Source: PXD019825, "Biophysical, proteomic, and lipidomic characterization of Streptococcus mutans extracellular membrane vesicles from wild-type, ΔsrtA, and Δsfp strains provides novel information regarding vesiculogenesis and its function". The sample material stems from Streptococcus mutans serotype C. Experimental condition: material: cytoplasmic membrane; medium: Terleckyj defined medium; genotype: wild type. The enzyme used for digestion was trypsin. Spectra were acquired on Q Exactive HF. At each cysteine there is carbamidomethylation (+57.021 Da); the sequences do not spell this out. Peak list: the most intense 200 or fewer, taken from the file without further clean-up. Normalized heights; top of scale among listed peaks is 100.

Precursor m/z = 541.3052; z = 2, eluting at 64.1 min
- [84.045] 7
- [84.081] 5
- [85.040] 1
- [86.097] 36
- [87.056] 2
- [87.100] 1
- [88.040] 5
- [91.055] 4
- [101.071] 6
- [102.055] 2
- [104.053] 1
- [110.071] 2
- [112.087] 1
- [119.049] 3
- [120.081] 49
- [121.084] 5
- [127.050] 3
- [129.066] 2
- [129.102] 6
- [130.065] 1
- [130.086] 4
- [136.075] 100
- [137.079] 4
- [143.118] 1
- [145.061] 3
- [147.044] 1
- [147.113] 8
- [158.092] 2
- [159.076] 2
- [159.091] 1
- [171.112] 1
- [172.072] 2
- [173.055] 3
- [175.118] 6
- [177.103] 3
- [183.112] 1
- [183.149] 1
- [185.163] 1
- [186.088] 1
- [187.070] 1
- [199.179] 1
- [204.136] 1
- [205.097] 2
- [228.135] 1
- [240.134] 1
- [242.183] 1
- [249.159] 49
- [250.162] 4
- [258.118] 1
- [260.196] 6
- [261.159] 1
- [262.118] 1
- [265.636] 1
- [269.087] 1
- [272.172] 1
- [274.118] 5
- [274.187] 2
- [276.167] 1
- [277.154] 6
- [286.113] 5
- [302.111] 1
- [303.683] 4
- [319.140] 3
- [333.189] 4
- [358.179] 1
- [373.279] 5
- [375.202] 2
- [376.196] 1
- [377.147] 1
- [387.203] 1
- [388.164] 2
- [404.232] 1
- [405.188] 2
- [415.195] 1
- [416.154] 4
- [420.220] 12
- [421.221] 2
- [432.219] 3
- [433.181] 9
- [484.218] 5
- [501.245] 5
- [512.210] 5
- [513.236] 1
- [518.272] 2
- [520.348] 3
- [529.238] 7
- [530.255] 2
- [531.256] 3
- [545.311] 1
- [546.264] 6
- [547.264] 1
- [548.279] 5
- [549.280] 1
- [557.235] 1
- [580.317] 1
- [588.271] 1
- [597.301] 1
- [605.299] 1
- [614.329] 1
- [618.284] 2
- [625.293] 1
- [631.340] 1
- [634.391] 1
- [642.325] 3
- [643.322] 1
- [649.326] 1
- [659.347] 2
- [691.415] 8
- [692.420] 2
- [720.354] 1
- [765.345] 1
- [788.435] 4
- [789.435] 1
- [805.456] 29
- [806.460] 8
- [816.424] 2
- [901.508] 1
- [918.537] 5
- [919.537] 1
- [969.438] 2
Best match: YLNGNFLIK
Assignment confidence: 0.99
Alternatives: none in contention
Modifications: none
Elemental formula: C52H80N12O13
Theoretical neutral mass: 1080.5968 Da
Share of listed intensity explained: 67%
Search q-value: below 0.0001
Protein match: Probable bifunctional oligoribonuclease and PAP phosphatase NrnA (nrnA, Q8DTN6)
Protein positions: 94-102
Measured neutral mass: 1080.596 Da
Residues the ladder does not order: none
Fragment annotation: 84.081 immonium K-NH3; 86.097 immonium L/I; 87.056 immonium N; 87.100 immonium L/I iso1; 120.081 immonium F; 121.084 immonium F iso1; 129.102 y1-H2O; 130.086 y1-NH3; 136.075 immonium Y; 137.079 immonium Y iso1; 147.113 y1; 172.072 int(NG); 228.135 int(LN); 249.159 a2; 250.162 a2 iso1; 260.196 y2; 261.159 int(FL); 262.118 int(NF); 277.154 b2; 286.113 int(NGN); 319.140 int(GNF); 373.279 y3; 375.202 int(NFL); 433.181 int(NGNF); 520.348 y4; 634.391 y5; 691.415 y6; 692.420 y6 iso1; 788.435 y7-NH3; 789.435 y7-NH3 iso1; 805.456 y7; 806.460 y7 iso1; 901.508 y8-NH3; 918.537 y8; 919.537 y8 iso1